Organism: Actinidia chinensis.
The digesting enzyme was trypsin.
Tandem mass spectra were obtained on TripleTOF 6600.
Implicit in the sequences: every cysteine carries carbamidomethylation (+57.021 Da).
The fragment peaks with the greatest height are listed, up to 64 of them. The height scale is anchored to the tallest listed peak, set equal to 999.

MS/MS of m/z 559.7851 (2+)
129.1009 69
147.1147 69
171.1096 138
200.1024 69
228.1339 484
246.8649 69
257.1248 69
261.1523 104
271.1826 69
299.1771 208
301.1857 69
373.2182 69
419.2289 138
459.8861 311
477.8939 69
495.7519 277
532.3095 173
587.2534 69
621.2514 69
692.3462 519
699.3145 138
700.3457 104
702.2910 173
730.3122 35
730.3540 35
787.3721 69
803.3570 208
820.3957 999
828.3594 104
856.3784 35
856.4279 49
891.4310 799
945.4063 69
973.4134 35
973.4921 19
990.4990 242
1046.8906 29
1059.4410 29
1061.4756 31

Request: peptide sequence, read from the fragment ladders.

Precursor (2+) at m/z 559.7851: neutral mass 1117.556 Da.

Reading the y ions from the C-terminus, with water plus a proton (19.018) as the start:
y1 147.1147: +128.0969 = K
y2 261.1523: +114.0376 = N
y4 419.2289: +158.0766 = tentatively A + S, or G + T, order unknown
y5 532.3095: +113.0806 = L/I
y6 692.3462: +160.0367 = C(+57.02)
y7 820.3957: +128.0495 = Q
y8 891.4310: +71.0353 = A
y9 990.4990: +99.0680 = V
What remains between the final y ion and the whole peptide (MH+)? 128.06 = tentatively Q, or A + G, order unknown

b ladder (N-terminus first), start = proton (1.007):
b? 228.1339: +227.1266 = tentatively A + R, or L/I + N, or Q + V, order unknown
b? 299.1771: +71.0432 = A
b? 587.2534: +288.0763 = tentatively C(+57.02) + Q, order unknown
b? 700.3457: +113.0923 = L/I
b? 787.3721: +87.0264 = S
Interval from the last b ion to the full peptide (MH+ less H2O): 313.18 = an unassigned stretch

The complement of y 261.1523 lies 71.05 from b 787.3721: A

Putting the steps together: (128.06 Da)VAQCLSANK. This is not a full sequence. L is written for L/I.

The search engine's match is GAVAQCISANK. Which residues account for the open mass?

The gap of 128.06 is GA, calculated 128.059.
Whole peptide: calculated 1117.555 Da, measured 1117.556.

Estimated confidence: 0.99
Peak labels: 820.40 = y7, 891.43 = y8, 692.35 = y6, 228.13 = b3, 495.75 = y9²⁺, 990.50 = y9, 299.18 = b4, 803.36 = y7-NH3, 532.31 = y5, 419.23 = y4, 261.15 = y2, 700.35 = b7, 129.10 = y1-H2O, 147.11 = y1, 200.10 = AQ internal, 587.25 = b6, 787.37 = b8, 973.49 = y9-NH3